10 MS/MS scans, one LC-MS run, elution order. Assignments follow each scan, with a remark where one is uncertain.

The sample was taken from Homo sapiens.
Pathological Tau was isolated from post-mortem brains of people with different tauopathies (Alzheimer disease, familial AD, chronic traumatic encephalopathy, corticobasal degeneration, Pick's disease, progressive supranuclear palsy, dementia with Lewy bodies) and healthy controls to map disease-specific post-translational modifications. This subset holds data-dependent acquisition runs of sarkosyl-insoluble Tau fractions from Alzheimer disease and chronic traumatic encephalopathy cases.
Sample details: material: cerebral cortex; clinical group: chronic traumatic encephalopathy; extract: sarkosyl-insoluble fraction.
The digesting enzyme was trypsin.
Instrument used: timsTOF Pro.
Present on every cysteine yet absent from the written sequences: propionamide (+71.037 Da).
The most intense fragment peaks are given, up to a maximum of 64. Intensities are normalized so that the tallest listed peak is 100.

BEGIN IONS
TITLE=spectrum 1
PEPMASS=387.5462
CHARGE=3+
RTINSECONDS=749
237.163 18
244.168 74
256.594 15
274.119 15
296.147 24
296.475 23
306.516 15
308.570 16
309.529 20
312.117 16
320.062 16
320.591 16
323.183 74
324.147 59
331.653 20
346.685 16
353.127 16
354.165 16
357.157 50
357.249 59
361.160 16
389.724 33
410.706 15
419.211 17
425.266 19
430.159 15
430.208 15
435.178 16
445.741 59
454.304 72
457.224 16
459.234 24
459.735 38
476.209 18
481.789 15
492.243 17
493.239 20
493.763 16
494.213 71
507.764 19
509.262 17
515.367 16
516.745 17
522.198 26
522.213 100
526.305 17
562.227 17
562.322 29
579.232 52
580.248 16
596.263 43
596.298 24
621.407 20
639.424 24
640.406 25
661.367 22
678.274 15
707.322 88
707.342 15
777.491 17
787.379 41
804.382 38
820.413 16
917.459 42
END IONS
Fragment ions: 244.17 is y2 +PK; 357.25 is y3 +L; 454.30 is y4 +P; 639.42 is y6 +GK; 481.79 is y8++ +WH; 522.21 is b4; 579.23 is b5 +G; 707.32 is b6 +K; 354.17 is b6++; 804.38 is b7 +P; 917.46 is b8 +L; 459.23 is b8++; 507.76 is b9++ +P; 357.16 is a3; 494.21 is a4; 323.18 is int(HGK); 509.26 is int(WHGK)
Candidate peptides:
* (-18.01)-ESWHGKPLPK: doubtful
Observed mass: 1159.617 Da

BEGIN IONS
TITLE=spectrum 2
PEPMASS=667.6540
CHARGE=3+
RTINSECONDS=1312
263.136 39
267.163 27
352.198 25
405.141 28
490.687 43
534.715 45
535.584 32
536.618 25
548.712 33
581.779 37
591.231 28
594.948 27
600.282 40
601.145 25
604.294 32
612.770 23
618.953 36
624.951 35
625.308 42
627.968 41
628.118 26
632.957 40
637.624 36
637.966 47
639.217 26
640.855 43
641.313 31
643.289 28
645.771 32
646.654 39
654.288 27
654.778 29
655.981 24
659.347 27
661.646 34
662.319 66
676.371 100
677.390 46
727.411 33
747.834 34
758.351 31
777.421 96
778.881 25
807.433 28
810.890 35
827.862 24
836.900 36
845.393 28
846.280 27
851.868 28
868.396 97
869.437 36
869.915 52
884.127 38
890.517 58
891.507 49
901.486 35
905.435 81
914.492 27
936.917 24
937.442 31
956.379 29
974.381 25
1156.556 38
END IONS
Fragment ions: 676.37 is y6; 777.42 is y7 +T; 890.52 is y8 +L; 810.89 is y14++; 868.40 is y15++ +N(+0.98); 936.92 is y16++ +H; 624.95 is y16+++; 974.38 is b8; 612.77 is b10++ +HL; 659.35 is y6-NH3; 778.88 is y14-CH4SO++; 956.38 is b8-H2O; 654.29 is b11-H2O++; 654.78 is b11-NH3++; 661.65 is precursor-H2O+++; 352.20 is int(HLT)
Candidate peptides:
* KHN(+0.98)NCM(+15.99)ASHLTPAVYAR: tentative
* KHNN(+0.98)CM(+15.99)ASHLTPAVYAR: doubtful
Source protein: Creatine kinase U-type, mitochondrial (CKMT1A, P12532)
Protein positions: 58-74
Observed mass: 1999.940 Da

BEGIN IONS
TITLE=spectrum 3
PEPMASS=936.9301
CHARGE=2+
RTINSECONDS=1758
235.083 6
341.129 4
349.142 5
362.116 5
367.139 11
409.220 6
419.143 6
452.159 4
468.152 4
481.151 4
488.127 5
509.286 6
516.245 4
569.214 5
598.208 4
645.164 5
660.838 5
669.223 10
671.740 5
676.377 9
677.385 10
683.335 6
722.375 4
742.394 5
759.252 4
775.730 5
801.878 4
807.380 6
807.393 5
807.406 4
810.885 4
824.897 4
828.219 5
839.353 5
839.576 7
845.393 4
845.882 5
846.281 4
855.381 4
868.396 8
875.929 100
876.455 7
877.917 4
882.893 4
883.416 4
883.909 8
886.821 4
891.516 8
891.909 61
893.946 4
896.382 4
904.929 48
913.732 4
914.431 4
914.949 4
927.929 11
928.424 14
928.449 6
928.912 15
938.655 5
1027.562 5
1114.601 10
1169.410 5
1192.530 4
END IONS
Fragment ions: 409.22 is y3 +YAR; 676.38 is y6 +PAV; 1027.56 is y9 +HLT; 1114.60 is y10 +S; 810.89 is y14++; 868.40 is y15++ +N(+0.98); 367.14 is b3 +HN(+0.98)N; 759.25 is b6 +CM(+15.99)A; 846.28 is b7 +S; 801.88 is y14-H2O++; 235.08 is b2-H2O; 904.93 is precursor-CH4SO++; 927.93 is precursor-H2O++; 928.42 is precursor-NH3++
Candidate peptides:
* HN(+0.98)NCM(+15.99)ASHLTPAVYAR: tentative
* HNN(+0.98)CM(+15.99)ASHLTPAVYAR: doubtful
Observed mass: 1871.846 Da

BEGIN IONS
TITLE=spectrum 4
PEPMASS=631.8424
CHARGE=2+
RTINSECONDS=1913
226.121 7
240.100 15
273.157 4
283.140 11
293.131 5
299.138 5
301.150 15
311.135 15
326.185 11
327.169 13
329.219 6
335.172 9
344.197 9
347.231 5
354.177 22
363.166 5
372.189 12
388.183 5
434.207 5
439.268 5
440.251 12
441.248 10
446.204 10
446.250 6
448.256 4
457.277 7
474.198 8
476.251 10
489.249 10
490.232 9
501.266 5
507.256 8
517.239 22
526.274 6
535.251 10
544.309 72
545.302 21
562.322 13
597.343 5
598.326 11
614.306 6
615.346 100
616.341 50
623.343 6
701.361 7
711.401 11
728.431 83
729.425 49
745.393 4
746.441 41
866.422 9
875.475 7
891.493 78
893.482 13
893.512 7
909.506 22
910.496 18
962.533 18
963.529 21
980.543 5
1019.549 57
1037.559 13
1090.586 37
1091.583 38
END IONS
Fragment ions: none
Candidate peptides: unknown
Observed mass: 1261.670 Da

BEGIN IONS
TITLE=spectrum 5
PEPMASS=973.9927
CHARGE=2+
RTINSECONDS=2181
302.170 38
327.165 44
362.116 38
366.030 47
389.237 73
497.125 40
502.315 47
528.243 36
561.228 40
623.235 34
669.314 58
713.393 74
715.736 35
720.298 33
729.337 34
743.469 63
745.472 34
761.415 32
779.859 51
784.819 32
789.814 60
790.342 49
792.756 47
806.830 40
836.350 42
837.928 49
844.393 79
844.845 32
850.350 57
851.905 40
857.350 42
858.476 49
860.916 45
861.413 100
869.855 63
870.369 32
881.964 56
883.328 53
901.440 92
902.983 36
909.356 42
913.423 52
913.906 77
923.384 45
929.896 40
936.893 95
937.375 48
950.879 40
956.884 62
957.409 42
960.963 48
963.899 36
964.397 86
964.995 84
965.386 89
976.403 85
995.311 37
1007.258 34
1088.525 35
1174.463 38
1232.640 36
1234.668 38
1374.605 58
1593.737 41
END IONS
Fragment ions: none
Candidate peptides: no peptide assigned
Observed mass: 1945.971 Da

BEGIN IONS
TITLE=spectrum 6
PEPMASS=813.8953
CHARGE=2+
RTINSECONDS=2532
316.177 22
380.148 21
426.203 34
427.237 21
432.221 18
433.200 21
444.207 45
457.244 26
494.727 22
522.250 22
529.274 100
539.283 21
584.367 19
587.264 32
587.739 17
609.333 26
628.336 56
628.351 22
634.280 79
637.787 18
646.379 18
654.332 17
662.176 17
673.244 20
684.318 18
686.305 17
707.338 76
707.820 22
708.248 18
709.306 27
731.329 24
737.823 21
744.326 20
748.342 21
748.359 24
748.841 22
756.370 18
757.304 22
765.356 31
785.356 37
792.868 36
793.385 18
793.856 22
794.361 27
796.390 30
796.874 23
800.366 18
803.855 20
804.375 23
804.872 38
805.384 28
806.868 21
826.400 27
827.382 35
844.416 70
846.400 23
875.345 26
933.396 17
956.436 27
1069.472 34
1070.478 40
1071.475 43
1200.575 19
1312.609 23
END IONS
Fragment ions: none
Candidate peptides: not identified
Observed mass: 1625.776 Da

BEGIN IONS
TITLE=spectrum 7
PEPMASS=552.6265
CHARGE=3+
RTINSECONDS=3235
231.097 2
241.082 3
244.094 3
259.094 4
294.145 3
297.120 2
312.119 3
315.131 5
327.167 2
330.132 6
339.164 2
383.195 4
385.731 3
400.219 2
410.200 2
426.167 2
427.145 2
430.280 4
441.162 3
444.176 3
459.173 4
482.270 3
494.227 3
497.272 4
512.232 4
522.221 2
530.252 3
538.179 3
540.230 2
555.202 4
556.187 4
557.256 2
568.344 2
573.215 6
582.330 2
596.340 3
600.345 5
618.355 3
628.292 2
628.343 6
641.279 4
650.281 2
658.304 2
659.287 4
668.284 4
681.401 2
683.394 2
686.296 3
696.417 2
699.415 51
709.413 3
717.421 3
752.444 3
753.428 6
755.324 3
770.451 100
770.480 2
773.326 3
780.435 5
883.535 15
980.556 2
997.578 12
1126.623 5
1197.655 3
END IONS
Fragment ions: none
Candidate peptides: unidentified
Observed mass: 1654.858 Da

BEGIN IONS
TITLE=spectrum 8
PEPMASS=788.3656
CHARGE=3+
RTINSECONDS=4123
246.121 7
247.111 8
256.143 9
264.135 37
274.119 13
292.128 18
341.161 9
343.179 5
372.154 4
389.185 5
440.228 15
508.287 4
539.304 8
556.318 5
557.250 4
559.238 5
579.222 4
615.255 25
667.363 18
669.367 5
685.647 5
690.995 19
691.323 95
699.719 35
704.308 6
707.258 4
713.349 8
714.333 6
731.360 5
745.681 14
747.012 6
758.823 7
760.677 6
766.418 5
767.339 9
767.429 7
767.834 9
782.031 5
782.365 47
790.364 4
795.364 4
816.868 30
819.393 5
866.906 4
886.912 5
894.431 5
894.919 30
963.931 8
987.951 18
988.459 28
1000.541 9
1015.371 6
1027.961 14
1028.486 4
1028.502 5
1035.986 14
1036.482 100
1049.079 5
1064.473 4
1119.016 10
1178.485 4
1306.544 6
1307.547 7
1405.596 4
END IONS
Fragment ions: 508.29 is y4; 819.39 is y6 +HC; 1306.54 is y10; 1405.60 is y11 +V; 767.34 is y12++ +Q; 816.87 is y13++ +V; 894.92 is y15++ +GV; 987.95 is y16++ +W; 1036.48 is y17++ +P; 691.32 is y17+++; 745.68 is y18+++ +Y; 292.13 is b2 +QY; 389.19 is b3 +P; 731.36 is b6 +WGV; 758.82 is y12-NH3++; 1027.96 is y17-NH3++; 274.12 is b2-H2O; 372.15 is b3-NH3; 557.25 is b4-H2O; 615.26 is b5-NH3; 713.35 is b6-H2O; 714.33 is b6-NH3; 264.14 is a2; 782.37 is precursor-H2O+++; 341.16 is int(PWG); 343.18 is int(WGV); 440.23 is int(PWGV); 539.30 is int(PWGVV); 667.36 is int(PWGVVQ); 988.46 is y16++ iso1; 1307.55 is y10 iso1
Candidate peptides:
* QYPWGVVQVEN(+0.98)ENHCDFVK: tentative
* QYPWGVVQVENEN(+0.98)HCDFVK: tentative
Observed mass: 2362.075 Da

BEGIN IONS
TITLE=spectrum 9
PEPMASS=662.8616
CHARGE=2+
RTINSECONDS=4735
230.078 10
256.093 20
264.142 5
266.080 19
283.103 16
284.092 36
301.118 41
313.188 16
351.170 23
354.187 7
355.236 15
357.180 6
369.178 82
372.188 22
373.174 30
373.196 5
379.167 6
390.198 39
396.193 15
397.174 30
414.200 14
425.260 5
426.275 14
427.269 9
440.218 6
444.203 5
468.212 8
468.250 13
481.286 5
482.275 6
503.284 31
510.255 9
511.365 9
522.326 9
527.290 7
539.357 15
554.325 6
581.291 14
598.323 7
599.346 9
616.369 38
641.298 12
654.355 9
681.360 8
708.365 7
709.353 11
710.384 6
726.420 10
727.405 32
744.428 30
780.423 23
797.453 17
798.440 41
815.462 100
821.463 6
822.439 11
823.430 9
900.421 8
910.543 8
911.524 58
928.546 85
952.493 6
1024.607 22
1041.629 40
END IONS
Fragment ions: 390.20 is y3 +QDK; 503.28 is y4 +I; 616.37 is y5 +L; 744.43 is y6 +Q; 815.46 is y7 +A; 928.55 is y8 +L; 1041.63 is y9 +L; 284.09 is b3 +DN(-17.03)A; 397.17 is b4 +L; 510.26 is b5 +L; 581.29 is b6 +A; 709.35 is b7 +Q; 822.44 is b8 +L; 372.19 is y3-H2O; 373.17 is y3-NH3; 599.35 is y5-NH3; 726.42 is y6-H2O; 727.41 is y6-NH3; 797.45 is y7-H2O; 798.44 is y7-NH3; 910.54 is y8-H2O; 911.52 is y8-NH3; 1024.61 is y9-NH3; 266.08 is b3-H2O; 379.17 is b4-H2O; 256.09 is a3; 369.18 is a4; 681.36 is a7; 654.36 is precursor-NH3++; 313.19 is int(LAQ); 355.24 is int(QLI); 357.18 is int(IQD); 426.28 is int(LLAQ)
Candidate peptides:
* DN(-17.03)ALLAQLIQDK: tentative
* DNALLAQ(-17.03)LIQDK: doubtful
Observed mass: 1323.709 Da

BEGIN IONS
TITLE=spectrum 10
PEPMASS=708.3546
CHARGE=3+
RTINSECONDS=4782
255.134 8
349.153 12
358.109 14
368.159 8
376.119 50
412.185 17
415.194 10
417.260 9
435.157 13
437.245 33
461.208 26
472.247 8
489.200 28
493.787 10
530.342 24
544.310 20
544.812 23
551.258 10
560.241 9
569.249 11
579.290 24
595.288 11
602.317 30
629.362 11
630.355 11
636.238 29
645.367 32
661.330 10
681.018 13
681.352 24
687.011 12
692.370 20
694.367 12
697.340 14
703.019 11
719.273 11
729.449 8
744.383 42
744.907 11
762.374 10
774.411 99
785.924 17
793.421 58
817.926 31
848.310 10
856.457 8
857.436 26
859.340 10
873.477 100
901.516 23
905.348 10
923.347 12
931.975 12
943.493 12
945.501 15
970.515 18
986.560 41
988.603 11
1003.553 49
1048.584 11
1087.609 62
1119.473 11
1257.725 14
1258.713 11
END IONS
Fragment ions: 417.26 is y3 +NKR; 530.34 is y4 +I; 645.37 is y5 +D; 774.41 is y6 +E; 873.48 is y7 +V; 437.25 is y7++; 986.56 is y8 +I; 493.79 is y8++; 1087.61 is y9 +T; 544.31 is y9++; 1257.73 is y11 +GI; 629.36 is y11++; 817.93 is y14++ +M(+15.99)TE; 931.98 is y16++ +DI; 376.12 is b3 +(+27.99)-MTD; 489.20 is b4 +I; 636.24 is b5 +M(+15.99); 923.35 is b8 +TEG; 856.46 is y7-NH3; 785.92 is y14-CH4SO++; 358.11 is b3-H2O; 719.27 is b6-H2O; 848.31 is b7-H2O; 905.35 is b8-H2O; 1119.47 is b10-H2O; 461.21 is a4; 435.16 is int(M(+15.99)TEG); 544.81 is y9++ iso1
Candidate peptides:
* (+27.99)-MTDIM(+15.99)TEGITIVEDINKR: leaning
* MT(+27.99)DIM(+15.99)TEGITIVEDINKR: doubtful
Source protein: Syntaxin-binding protein 1 (STXBP1, P61764)
Protein positions: 47-64
Observed mass: 2122.042 Da